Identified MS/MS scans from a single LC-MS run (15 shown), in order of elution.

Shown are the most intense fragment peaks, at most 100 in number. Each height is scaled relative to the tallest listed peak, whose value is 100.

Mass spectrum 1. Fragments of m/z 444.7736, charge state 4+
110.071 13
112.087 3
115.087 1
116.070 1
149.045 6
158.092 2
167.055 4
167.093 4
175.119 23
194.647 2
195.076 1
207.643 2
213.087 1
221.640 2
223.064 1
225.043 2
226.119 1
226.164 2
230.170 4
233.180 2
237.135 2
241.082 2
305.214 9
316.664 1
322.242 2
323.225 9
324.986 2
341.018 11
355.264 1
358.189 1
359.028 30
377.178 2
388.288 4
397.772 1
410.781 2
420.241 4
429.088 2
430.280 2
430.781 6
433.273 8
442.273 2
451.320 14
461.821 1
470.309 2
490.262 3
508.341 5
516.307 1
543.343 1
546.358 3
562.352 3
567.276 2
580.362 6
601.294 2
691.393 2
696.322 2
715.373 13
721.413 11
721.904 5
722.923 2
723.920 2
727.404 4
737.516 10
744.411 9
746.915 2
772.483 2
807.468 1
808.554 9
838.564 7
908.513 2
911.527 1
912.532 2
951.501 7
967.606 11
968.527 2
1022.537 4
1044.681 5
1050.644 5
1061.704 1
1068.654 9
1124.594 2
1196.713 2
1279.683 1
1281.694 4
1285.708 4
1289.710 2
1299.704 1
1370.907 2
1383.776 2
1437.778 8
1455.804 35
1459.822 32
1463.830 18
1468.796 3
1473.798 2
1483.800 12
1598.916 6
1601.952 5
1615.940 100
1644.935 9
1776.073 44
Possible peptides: {"(tmtpro)-K(tmtpro)APRPQLSDR": "good"}
Intensity explained: 22% | Source protein: Atypical kinase COQ8B, mitochondrial (Coq8b, Q6AY19) | Protein positions: 70-79
Annotated peaks:
112.087,imm(R-17)
158.092,y1-17
175.119,y1
305.214,cleaved tag
358.189,y6^2
377.178,y3
490.262,y4
601.294,y5-17
715.373,y6
737.516,b1
808.554,b2
951.501,y8-17
968.527,y8
1022.537,y9-17
1044.681,b4-17
1061.704,b4
1601.952,b9
1776.073,prec

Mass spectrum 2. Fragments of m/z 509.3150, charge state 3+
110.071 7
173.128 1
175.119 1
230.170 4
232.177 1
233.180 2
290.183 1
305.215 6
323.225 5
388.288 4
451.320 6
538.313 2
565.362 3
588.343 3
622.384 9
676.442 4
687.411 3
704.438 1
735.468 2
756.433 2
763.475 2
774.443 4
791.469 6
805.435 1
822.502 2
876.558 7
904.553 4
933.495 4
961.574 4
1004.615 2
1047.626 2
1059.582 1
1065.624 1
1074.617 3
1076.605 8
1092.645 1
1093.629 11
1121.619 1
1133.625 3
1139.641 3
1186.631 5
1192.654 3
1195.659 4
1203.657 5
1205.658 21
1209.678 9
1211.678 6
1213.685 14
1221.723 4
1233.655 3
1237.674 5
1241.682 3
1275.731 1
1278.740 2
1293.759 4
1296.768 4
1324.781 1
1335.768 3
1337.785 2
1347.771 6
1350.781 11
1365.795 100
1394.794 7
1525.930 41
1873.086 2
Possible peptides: {"(tmtpro)-RGSVSLGNK(tmtpro)": "good"}
Intensity explained: 27% | Source protein: Sorbitol dehydrogenase (Sord, P27867) | Protein positions: 167-175
Annotated peaks:
305.215,cleaved tag
451.320,y1
538.313,b8^2
565.362,y2
588.343,b3-17
622.384,y3
676.442,a4
687.411,b4-17
704.438,b4
735.468,y4
763.475,a5
774.443,b5-17
791.469,b5
822.502,y5
876.558,a6
904.553,b6
961.574,b7
1065.624,y8
1525.930,prec

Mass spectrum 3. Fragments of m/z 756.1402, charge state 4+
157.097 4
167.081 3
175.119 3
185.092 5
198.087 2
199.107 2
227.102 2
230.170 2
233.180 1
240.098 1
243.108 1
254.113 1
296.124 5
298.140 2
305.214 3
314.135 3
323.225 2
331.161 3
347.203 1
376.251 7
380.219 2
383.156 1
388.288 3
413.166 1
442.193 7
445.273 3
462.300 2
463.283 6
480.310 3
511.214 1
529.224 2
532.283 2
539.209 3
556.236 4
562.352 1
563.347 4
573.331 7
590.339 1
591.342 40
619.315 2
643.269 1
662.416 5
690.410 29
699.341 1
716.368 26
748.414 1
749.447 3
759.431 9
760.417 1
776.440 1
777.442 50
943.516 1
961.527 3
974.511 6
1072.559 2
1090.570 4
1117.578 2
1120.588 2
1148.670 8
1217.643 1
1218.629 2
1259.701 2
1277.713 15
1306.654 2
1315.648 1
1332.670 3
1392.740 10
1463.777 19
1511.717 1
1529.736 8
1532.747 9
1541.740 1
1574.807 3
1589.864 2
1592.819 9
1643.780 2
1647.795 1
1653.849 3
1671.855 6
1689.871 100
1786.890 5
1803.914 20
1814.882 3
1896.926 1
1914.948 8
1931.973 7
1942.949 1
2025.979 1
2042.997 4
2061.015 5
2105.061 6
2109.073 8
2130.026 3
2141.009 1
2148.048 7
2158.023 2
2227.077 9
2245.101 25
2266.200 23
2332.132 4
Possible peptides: {"(tmtpro)-ASQVSPSEQNPEADEK(tmtpro)PSGQATR": "firm"}
Intensity explained: 82% | Source protein: E3 ubiquitin-protein ligase TTC3 (Ttc3, D3ZSP7) | Protein positions: 1811-1833
Annotated peaks:
157.097,internal-SP-28
167.081,internal-SP-18
175.119,y1
185.092,internal-SP
199.107,internal-PE-28
227.102,internal-PE
243.108,internal-QN
296.124,internal-PSE-18
298.140,internal-PEA
305.214,cleaved tag
314.135,internal-PSE
347.203,y3
376.251,b1
413.166,internal-PEAD
442.193,internal-PSEQ
445.273,b2-18
463.283,b2
532.283,y5
556.236,internal-PSEQN
562.352,internal-EK(tmtpro)
563.347,a3
573.331,b3-18
591.342,b3
619.315,y6
662.416,a4
690.410,b4
699.341,y7-17
716.368,y7
748.414,internal-ADEK(tmtpro)
749.447,a5
759.431,b5-18
760.417,b5-17
777.442,b5
943.516,b7-18
961.527,b7
974.511,internal-PEADEK(tmtpro)
1072.559,b8-18
1090.570,b8
1148.670,y8
1218.629,b9
1259.701,y9-18
1277.713,y9
1315.648,b10-17
1332.670,b10
1392.740,y10
1463.777,y11
1541.740,b12-17
1574.807,y12-18
1592.819,y12
1671.855,y13-18
1689.871,y13
1786.890,y14-17
1803.914,y14
1914.948,y15-17
1931.973,y15
2042.997,y16-18
2061.015,y16
2130.026,y17-18
2148.048,y17
2227.077,y18-18
2245.101,y18
2332.132,y19

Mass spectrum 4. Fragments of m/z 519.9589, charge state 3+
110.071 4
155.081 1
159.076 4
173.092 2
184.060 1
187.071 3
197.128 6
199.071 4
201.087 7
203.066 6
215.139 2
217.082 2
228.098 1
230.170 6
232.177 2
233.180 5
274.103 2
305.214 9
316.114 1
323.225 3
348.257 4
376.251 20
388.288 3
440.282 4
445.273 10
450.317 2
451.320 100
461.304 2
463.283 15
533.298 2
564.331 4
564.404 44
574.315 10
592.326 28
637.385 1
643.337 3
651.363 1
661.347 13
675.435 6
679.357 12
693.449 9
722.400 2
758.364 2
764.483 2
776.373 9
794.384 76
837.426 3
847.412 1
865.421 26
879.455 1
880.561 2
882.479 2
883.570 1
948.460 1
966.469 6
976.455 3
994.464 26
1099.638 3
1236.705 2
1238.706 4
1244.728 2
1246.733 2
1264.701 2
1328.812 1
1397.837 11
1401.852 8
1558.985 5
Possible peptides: {"(tmtpro)-ASESDAEIK(tmtpro)": "firm"}
Intensity explained: 82% | Source protein: Sperm antigen with calponin homology and coiled-coil domains 1 (Specc1, A0A0G2K5D7) | Protein positions: 651-659
Annotated peaks:
159.076,internal-DA-28
173.092,internal-AE-28
187.071,internal-DA
199.071,internal-SE-18
201.087,internal-AE
203.066,internal-SD
217.082,internal-SE
274.103,internal-SDA
305.214,cleaved tag
316.114,internal-DAE
348.257,a1
376.251,b1
445.273,b2-18
451.320,y1
463.283,b2
564.331,a3
564.404,y2
574.315,b3-18
592.326,b3
651.363,a4
661.347,b4-18
675.435,y3-18
679.357,b4
693.449,y3
764.483,y4
776.373,b5-18
794.384,b5
837.426,a6
847.412,b6-18
865.421,b6
966.469,a7
976.455,b7-18
994.464,b7

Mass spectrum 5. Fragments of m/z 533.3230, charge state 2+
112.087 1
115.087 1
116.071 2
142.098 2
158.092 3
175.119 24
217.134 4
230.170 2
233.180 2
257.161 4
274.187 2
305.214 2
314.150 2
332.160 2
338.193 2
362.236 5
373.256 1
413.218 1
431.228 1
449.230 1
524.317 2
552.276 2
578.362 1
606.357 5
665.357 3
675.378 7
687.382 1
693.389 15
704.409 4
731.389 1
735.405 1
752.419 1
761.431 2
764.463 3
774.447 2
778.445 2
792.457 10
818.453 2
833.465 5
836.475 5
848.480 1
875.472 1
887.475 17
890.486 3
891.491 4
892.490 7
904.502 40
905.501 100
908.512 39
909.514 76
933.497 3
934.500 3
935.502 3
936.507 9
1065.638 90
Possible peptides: {"(tmtpro)-GPFSVVR": "firm"}
Intensity explained: 34% | Source protein: Peripheral plasma membrane protein CASK (Cask, Q62915) | Protein positions: 21-27
Annotated peaks:
112.087,imm(R-17)
158.092,y1-17
175.119,y1
257.161,y2-17
274.187,y2
305.214,cleaved tag
362.236,b1
373.256,y3
524.317,prec-18^2
578.362,a3
606.357,b3
675.378,b4-18
687.382,y6-17
693.389,b4
704.409,y6
764.463,a5
774.447,b5-18
792.457,b5
1065.638,prec

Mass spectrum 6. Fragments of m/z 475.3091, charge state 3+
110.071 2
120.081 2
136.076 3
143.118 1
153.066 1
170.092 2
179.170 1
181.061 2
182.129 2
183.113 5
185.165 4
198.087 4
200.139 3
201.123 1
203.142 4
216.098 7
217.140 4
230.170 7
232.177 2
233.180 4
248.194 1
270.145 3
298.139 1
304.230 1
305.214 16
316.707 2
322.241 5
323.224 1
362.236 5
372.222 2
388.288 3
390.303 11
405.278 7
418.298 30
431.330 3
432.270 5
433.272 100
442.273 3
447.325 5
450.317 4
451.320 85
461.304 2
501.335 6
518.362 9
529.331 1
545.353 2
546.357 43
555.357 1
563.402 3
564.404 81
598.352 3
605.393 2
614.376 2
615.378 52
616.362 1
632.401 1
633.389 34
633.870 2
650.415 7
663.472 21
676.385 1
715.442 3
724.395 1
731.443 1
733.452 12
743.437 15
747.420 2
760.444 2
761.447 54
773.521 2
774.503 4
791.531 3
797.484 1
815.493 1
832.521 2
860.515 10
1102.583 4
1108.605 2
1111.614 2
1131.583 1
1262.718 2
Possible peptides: {"(tmtpro)-QISQVLK(tmtpro)": "firm"}
Intensity explained: 76%
Annotated peaks:
183.113,internal-IS-18
198.087,internal-SQ-18
201.123,internal-IS
216.098,internal-SQ
305.214,cleaved tag
405.278,a1
433.272,b1
451.320,y1
518.362,a2
529.331,b2-17
546.357,b2
564.404,y2
605.393,a3
615.378,b3-18
616.362,b3-17
633.389,b3
663.472,y3
733.452,a4
743.437,b4-18
761.447,b4
773.521,y4-18
774.503,y4-17
791.531,y4
832.521,a5
860.515,b5

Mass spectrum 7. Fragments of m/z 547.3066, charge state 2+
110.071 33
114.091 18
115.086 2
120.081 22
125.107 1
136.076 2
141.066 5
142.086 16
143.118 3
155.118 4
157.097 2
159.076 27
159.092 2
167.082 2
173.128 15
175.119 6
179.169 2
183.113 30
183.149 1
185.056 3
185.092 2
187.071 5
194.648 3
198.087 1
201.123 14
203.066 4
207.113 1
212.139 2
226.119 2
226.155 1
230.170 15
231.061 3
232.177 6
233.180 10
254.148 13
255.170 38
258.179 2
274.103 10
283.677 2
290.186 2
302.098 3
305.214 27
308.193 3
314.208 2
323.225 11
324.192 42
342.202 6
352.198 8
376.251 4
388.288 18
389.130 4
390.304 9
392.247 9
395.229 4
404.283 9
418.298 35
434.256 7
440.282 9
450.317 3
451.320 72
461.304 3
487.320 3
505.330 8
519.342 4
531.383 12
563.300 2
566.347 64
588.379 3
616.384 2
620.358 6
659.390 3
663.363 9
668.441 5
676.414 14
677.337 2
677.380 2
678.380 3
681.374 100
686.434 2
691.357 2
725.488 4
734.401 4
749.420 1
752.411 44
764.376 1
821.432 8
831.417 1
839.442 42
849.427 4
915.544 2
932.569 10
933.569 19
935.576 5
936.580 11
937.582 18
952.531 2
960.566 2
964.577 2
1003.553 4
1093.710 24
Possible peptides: {"(ac)-VLSADDK(tmtpro)": "firm"}
Intensity explained: 57%
Annotated peaks:
114.091,a1
141.066,internal-SA-18
142.086,b1
159.076,internal-SA
173.128,internal-LS-28
183.113,internal-LS-18
187.071,internal-AD
201.123,internal-LS
203.066,internal-DD-28
231.061,internal-DD
255.170,b2
274.103,internal-SAD
302.098,internal-ADD
305.214,cleaved tag
314.208,a3
324.192,b3-18
342.202,b3
389.130,internal-SADD
395.229,b4-18
451.320,y1
566.347,y2
663.363,y3-18
681.374,y3
734.401,y4-18
752.411,y4
821.432,y5-18
839.442,y5
952.531,y6

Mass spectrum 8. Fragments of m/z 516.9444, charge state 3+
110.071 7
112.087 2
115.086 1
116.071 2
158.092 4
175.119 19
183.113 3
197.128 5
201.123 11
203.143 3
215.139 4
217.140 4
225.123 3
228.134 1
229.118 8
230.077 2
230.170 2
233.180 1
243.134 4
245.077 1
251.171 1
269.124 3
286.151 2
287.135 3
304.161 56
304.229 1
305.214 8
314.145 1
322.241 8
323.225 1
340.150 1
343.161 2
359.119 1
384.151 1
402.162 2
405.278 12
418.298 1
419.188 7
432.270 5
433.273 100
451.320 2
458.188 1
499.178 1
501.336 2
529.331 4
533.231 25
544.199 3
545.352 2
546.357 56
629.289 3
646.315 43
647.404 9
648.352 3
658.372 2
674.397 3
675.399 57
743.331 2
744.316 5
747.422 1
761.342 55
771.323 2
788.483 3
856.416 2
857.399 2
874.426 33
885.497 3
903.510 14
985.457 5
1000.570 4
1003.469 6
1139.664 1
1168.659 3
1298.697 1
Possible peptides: {"(tmtpro)-QLELDLNDER": "firm"}
Intensity explained: 88% | Source protein: Unconventional myosin-Va (Myo5a, Q9QYF3) | Protein positions: 1066-1075
Annotated peaks:
112.087,imm(R-17)
158.092,y1-17
175.119,y1
201.123,internal-LD-28
215.139,internal-LE-28
225.123,internal-LE-18
228.134,internal-LN
229.118,internal-LD
230.077,internal-ND
243.134,internal-LE
245.077,internal-DE
286.151,y2-18
287.135,y2-17
304.161,y2
305.214,cleaved tag
343.161,internal-DLN
359.119,internal-NDE
402.162,y3-17
405.278,a1
419.188,y3
433.273,b1
458.188,internal-DLND
529.331,b2-17
533.231,y4
546.357,b2
629.289,y5-17
646.315,y5
647.404,a3
658.372,b3-17
675.399,b3
743.331,y6-18
744.316,y6-17
761.342,y6
788.483,b4
856.416,y7-18
857.399,y7-17
874.426,y7
885.497,b5-18
903.510,b5
985.457,y8-18
1003.469,y8

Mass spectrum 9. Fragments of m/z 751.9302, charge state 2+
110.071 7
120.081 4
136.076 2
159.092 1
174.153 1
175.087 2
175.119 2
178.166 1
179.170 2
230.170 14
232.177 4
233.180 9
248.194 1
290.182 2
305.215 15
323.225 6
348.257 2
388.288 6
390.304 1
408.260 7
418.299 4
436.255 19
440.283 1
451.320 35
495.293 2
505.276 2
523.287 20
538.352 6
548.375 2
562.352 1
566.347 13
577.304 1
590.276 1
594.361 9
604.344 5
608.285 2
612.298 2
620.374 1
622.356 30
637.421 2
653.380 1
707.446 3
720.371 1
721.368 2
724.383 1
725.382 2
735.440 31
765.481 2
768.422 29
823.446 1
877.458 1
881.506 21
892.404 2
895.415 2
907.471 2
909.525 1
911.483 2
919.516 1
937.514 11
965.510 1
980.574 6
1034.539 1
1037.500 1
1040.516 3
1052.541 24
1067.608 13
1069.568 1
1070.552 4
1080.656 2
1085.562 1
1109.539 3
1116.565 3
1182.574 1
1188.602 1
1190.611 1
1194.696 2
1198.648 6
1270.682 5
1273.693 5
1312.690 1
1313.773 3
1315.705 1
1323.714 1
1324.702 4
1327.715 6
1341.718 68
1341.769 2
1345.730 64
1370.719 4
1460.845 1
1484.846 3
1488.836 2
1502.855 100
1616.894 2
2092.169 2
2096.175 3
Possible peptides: {"(tmtpro)-IWM(ox)VDSK(tmtpro)": "good"}
Intensity explained: 28% | Source protein: Malic enzyme (Me3, A0A0G2K4C6) | Protein positions: 420-426
Annotated peaks:
159.092,imm(W)
305.215,cleaved tag
390.304,a1
418.299,b1
451.320,y1
538.352,y2
653.380,y3
937.514,a5
965.510,b5
1034.539,b6-18
1052.541,b6
1085.562,y6
1502.855,prec
Looks chimeric with: (tmtpro)-LK(tmtpro)DDNFFQVSK(tmtpro) (3+), giving y3 637.421, y4 765.481, b4 1080.656, b5 1194.696, b6 1341.769, b7 1488.836, b8 1616.894

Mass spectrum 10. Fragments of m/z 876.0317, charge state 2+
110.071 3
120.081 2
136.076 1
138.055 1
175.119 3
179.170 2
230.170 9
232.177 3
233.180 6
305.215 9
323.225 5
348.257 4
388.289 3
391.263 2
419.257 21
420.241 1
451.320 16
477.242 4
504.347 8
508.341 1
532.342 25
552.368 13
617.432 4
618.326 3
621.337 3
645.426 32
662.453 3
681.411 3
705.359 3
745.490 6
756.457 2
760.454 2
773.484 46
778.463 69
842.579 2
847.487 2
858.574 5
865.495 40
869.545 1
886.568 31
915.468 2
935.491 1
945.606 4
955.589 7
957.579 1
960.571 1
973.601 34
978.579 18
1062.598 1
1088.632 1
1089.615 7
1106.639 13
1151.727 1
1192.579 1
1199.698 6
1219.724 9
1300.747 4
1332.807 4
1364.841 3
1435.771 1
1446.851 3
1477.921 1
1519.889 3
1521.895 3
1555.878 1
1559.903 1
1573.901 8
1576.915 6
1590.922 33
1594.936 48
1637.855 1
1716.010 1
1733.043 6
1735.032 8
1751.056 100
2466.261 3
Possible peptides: {"(tmtpro)-NLLQLSPETK(tmtpro)": "firm"}
Intensity explained: 73% | Source protein: Ubiquitin conjugation factor E4 A (Ube4a, Q6P7A2) | Protein positions: 387-396
Annotated peaks:
305.215,cleaved tag
391.263,a1
419.257,b1
451.320,y1
504.347,a2
532.342,b2
552.368,y2
617.432,a3
645.426,b3
681.411,y3
745.490,a4
756.457,b4-17
760.454,y4-18
773.484,b4
778.463,y4
847.487,y5-18
858.574,a5
865.495,y5
869.545,b5-17
886.568,b5
945.606,a6
955.589,b6-18
960.571,y6-18
973.601,b6
978.579,y6
1088.632,y7-18
1089.615,y7-17
1106.639,y7
1199.698,b8
1219.724,y8
1300.747,b9
1332.807,y9
1751.056,prec

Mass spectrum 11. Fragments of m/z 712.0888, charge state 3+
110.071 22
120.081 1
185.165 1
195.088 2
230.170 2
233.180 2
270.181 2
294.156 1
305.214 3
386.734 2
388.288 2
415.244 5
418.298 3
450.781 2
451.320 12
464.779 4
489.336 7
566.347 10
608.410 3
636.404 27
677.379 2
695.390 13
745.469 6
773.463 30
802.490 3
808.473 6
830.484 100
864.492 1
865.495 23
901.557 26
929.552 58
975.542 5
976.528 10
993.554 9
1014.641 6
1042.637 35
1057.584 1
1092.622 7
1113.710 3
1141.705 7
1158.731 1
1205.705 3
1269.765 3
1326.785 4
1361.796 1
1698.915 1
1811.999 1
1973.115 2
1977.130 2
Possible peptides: {"(tmtpro)-LAFHGVLVQGLEDK(tmtpro)": "firm"}
Intensity explained: 94% | Source protein: Selenocysteine-specific elongation factor (Eefsec, A0A8I6AN39) | Protein positions: 431-444
Annotated peaks:
110.071,imm(H)
120.081,imm(F)
195.088,internal-HG
270.181,internal-GVL
294.156,internal-HGV
305.214,cleaved tag
418.298,b1
451.320,y1
489.336,b2
566.347,y2
608.410,a3
636.404,b3
677.379,y3-18
695.390,y3
745.469,a4
773.463,b4
802.490,a5
808.473,y4
830.484,b5
865.495,y5
901.557,a6
929.552,b6
975.542,y6-18
976.528,y6-17
993.554,y6
1014.641,a7
1042.637,b7
1092.622,y7
1113.710,a8
1141.705,b8
1205.705,y8
1269.765,b9
1326.785,b10
1361.796,y10

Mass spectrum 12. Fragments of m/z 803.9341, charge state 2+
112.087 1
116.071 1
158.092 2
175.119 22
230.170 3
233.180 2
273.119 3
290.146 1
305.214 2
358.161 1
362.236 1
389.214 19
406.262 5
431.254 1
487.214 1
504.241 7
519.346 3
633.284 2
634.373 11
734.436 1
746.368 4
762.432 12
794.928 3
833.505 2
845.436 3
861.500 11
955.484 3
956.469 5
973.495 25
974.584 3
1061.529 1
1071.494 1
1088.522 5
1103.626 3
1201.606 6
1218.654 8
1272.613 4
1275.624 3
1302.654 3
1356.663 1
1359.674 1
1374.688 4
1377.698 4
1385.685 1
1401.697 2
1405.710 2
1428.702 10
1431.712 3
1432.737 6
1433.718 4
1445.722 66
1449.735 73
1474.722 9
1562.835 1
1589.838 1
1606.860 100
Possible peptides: {"(tmtpro)-TLDQVLEDVDR": "firm"}
Intensity explained: 58% | Source protein: Metaxin 2 (Mtx2, A0A8I5ZX94) | Protein positions: 178-188
Annotated peaks:
112.087,imm(R-17)
158.092,y1-17
175.119,y1
273.119,y2-17
290.146,y2
305.214,cleaved tag
358.161,internal-LED
389.214,y3
406.262,b1
487.214,y4-17
504.241,y4
519.346,b2
633.284,y5
634.373,b3
734.436,a4
746.368,y6
762.432,b4
794.928,prec-18^2
833.505,a5
845.436,y7
861.500,b5
955.484,y8-18
956.469,y8-17
973.495,y8
974.584,b6
1071.494,y9-17
1088.522,y9
1103.626,b7
1201.606,y10
1218.654,b8
1432.737,b10
1606.860,prec

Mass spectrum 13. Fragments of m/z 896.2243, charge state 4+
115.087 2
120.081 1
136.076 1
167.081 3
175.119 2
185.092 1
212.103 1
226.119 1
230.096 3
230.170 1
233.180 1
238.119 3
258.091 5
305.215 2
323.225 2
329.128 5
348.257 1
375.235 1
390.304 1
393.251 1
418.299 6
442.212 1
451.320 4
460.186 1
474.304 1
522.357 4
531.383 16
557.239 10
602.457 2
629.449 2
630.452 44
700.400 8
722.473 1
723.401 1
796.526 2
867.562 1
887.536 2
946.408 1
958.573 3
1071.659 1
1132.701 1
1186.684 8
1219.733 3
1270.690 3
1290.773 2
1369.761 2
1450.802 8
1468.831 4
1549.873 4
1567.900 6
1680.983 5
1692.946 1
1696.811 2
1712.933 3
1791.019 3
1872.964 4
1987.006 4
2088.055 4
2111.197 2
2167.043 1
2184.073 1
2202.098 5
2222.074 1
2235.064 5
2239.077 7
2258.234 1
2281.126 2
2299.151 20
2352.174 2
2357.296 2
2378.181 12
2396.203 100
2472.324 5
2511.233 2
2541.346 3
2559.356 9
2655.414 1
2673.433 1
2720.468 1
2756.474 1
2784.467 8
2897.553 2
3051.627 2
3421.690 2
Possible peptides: {"(tmtpro)-LLVPC(cam)ALDPPNTNC(cam)YVC(cam)ASK(tmtpro)PEVTVR": "firm"}
Intensity explained: 72% | Source protein: SUMO-activating enzyme subunit 2 (Uba2, B1WC32) | Protein positions: 427-452
Annotated peaks:
136.076,imm(Y)
175.119,y1
212.103,internal-PN
230.096,internal-PC(cam)-28
258.091,internal-PC(cam)
305.215,cleaved tag
329.128,internal-PC(cam)A
375.235,y3
390.304,a1
418.299,b1
442.212,internal-PC(cam)AL
460.186,internal-C(cam)ALD
474.304,y4
531.383,b2
557.239,internal-PC(cam)ALD
602.457,a3
630.452,b3
700.400,y6
887.536,b5
958.573,b6
1071.659,b7
1132.701,y7
1186.684,b8
1219.733,y8
1290.773,y9
1450.802,y10
1549.873,y11
1712.933,y12
1872.964,y13
1987.006,y14
2088.055,y15
2184.073,y16-18
2202.098,y16
2281.126,y17-18
2299.151,y17
2378.181,y18-18
2396.203,y18
2511.233,y19

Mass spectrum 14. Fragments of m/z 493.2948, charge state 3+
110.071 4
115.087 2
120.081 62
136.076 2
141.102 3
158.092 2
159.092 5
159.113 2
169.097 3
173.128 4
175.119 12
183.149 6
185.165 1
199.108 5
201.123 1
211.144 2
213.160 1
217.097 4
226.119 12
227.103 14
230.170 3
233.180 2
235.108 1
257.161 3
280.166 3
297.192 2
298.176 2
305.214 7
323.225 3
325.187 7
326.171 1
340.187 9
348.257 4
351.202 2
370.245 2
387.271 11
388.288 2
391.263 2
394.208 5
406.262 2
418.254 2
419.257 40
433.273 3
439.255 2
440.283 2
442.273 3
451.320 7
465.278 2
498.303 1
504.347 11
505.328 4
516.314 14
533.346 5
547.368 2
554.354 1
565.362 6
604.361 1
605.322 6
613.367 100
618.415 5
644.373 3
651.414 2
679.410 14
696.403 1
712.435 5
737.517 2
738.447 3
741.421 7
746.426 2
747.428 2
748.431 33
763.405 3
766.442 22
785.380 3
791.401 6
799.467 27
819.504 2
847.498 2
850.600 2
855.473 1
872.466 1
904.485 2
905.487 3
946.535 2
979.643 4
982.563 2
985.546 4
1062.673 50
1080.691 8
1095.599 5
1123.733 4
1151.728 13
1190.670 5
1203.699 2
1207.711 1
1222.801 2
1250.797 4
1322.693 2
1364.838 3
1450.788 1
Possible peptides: {"(tmtpro)-NIFSVPEIVR": "firm"}
Intensity explained: 60% | Source protein: Exocyst complex component 3 (Exoc3, Q62825) | Protein positions: 128-137
Annotated peaks:
120.081,imm(F)
158.092,y1-17
175.119,y1
185.165,internal-IV-28
199.108,internal-PE-28
213.160,internal-IV
217.097,internal-FS-18
227.103,internal-PE
235.108,internal-FS
257.161,y2-17
305.214,cleaved tag
326.171,internal-VPE
340.187,internal-PEI
370.245,y3-17
387.271,y3
391.263,a1
419.257,b1
439.255,internal-VPEI
498.303,y4-18
504.347,a2
516.314,y4
613.367,y5
651.414,a3
679.410,b3
712.435,y6
738.447,a4
748.431,b4-18
766.442,b4
799.467,y7
847.498,b5-18
946.535,y8

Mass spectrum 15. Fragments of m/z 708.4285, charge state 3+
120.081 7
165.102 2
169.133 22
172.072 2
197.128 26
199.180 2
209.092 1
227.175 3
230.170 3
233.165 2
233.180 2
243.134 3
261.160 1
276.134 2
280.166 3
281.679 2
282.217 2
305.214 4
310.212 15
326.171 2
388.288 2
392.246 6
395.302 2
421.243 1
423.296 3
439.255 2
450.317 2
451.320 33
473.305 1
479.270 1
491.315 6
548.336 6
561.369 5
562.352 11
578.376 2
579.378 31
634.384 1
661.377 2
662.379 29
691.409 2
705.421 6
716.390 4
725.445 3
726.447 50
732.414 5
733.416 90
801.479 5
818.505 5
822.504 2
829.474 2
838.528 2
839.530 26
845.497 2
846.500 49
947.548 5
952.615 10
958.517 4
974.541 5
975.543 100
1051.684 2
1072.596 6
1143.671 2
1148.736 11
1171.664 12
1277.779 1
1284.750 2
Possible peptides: {"(tmtpro)-SVGNAIEPVILFQK(tmtpro)": "firm"}
Intensity explained: 93% | Source protein: Microtubule-associated protein 1B (Map1b, P15205) | Protein positions: 401-414
Annotated peaks:
120.081,imm(F)
169.133,internal-PV-28
172.072,internal-GN
197.128,internal-PV
199.180,internal-IL-28
227.175,internal-IL
233.165,internal-LF-28
243.134,internal-IE
261.160,internal-LF
276.134,internal-FQ
281.679,y2-17^2
305.214,cleaved tag
310.212,internal-PVI
326.171,internal-EPV
392.246,b1
423.296,internal-PVIL
439.255,internal-IEPV
451.320,y1
473.305,b2-18
491.315,b2
548.336,b3
561.369,y2-18
562.352,y2-17
579.378,y2
634.384,a4
662.379,b4
705.421,a5
716.390,b5-17
726.447,y3
733.416,b5
818.505,a6
822.504,y4-17
829.474,b6-17
839.530,y4
846.500,b6
947.548,a7
952.615,y5
958.517,b7-17
975.543,b7
1051.684,y6
1072.596,b8
1143.671,a9
1148.736,y7
1171.664,b9
1277.779,y8
1284.750,b10

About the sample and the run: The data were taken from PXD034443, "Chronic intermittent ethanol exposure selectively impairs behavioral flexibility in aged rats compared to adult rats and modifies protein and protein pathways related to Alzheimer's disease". Sample species: Rattus norvegicus. Young adult (8 weeks) and aged (70 weeks) rats received ethanol or water by gavage every other day ten times, then were tested for spatial memory and behavioral flexibility. Hippocampal proteomes and phosphoproteomes were compared between ethanol- and water-treated rats within each age group using TMTpro multiplexing, with one plex per age group fractionated into many runs. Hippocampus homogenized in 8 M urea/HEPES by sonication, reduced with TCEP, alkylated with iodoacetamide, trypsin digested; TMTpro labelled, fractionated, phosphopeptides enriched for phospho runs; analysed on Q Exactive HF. Digestion was done with trypsin. The instrument used was Q Exactive HF.